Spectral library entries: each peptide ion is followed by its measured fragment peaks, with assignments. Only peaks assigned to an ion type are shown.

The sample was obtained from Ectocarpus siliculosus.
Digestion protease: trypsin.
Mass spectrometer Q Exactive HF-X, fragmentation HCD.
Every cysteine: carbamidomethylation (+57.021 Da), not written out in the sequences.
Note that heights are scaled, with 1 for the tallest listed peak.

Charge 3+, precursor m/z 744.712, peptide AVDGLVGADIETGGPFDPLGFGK
618.360: 1.000 <y6>
489.258: 0.415 <y9++>
204.134: 0.405 <y2>
977.512: 0.374 <y9>
286.139: 0.356 <b3>
456.246: 0.327 <b5>
733.388: 0.325 <y7>
357.176: 0.302 <int(GADI)>
1091.546: 0.289 <y11>
343.162: 0.255 <b4>
880.451: 0.237 <y8>
171.113: 0.223 <b2>
408.225: 0.221 <y4>
428.252: 0.210 <a5>
1034.529: 0.206 <y10>
1192.603: 0.171 <y12>
Posterior probability: 99%